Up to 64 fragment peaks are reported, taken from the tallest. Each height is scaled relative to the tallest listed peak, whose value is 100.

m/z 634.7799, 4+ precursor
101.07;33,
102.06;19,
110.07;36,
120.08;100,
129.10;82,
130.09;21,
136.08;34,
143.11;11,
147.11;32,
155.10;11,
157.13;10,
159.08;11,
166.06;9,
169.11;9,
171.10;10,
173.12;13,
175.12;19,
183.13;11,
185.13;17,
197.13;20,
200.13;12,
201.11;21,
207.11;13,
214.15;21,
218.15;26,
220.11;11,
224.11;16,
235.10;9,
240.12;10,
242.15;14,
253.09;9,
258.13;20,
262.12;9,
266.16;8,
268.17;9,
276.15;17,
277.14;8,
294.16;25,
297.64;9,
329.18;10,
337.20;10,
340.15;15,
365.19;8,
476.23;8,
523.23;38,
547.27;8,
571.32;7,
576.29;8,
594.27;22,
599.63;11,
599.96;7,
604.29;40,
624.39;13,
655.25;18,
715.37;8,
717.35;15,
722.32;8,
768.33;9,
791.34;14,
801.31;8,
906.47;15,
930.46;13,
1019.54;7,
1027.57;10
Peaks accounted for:
- 218.15: y2
- 476.23: y4
- 547.27: y5
- 604.29: y6
- 523.23: b4
- 262.12: b4²⁺
- 594.27: b5
- 297.64: b5²⁺
- 722.32: b6
- 801.31: b13²⁺
- 130.09: y1-NH3
- 329.18: y3-H2O
- 791.34: b7-H2O
- 266.16: a2
- 242.15: internal LGA
- 101.07: Imm-Q
- 110.07: Imm-H
- 120.08: Imm-F
- 136.08: Imm-Y
Possible peptides: {"(+57.02)-VHNDAQSFDYDHDAFLGAEEAK": "speculative", "VH(+57.02)NDAQSFDYDHDAFLGAEEAK": "speculative"}
The site of the modification is ambiguous.

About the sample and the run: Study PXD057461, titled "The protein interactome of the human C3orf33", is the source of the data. Taxonomy: Homo sapiens. The sample: strain: U2OS; material: cells; genotype: stable expression of 3xFlag-tagged C3orf33; treatment: anti-Flag affinity purification; medium: DMEM high glucose with 10% FBS; extract: anti-Flag bead eluate (3xFlag peptide competition). The digest was prepared with trypsin. MS instrument: Q Exactive.